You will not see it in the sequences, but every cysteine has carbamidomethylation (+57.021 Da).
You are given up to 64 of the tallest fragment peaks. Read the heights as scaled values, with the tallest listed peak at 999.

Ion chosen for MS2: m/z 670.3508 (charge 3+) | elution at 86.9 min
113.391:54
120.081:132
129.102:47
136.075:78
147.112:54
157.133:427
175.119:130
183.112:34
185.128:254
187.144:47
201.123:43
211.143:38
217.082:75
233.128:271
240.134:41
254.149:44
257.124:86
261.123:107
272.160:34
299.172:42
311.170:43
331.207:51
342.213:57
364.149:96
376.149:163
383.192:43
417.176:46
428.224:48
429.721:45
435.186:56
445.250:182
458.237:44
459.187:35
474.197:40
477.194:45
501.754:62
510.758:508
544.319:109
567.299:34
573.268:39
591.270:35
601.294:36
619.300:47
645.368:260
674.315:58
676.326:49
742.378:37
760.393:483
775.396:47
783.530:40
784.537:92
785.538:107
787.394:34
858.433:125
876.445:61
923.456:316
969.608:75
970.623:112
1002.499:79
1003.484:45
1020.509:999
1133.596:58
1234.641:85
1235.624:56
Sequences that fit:
1. ALSEFAGVTLPYDTVNGVR (prob. 99%)
Formula: C90H141N23O29
Calculated mass: 2008.0266 Da
Error: +2.0 ppm
Matched intensity: 81%
Backbone bonds with an ion: 13 of 18
Stretches of unproven order: A1-L2, E4-G7, G17-V18
Marked peaks:
120.081: imm F
136.075: imm Y
157.133: a2
175.119: y1
183.112: int LS-18
185.128: b2
201.123: int LS
211.143: int LP
217.082: int SE
233.128: int PY-28
254.149: b3-18
261.123: int PY
272.160: b3
331.207: y3
364.149: int SEF
376.149: int PYD
383.192: b4-18
428.224: y4-17
435.186: int SEFA
445.250: y4
477.194: int PYDT
501.754: y9-18^2
510.758: y9^2
544.319: y5
567.299: y10^2
601.294: b6-18
645.368: y6
676.326: b7
742.378: y7-18
760.393: y7
775.396: b8
858.433: b9-18
876.445: b9
923.456: y8
1002.499: y9-18
1003.484: y9-17
1020.509: y9
1133.596: y10
1234.641: y11

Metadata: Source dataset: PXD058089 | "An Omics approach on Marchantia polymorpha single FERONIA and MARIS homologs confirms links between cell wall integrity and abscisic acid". The sample was prepared from Marchantia polymorpha. Digestion enzyme: trypsin. Instrument = Q Exactive Plus; fragmentation = HCD.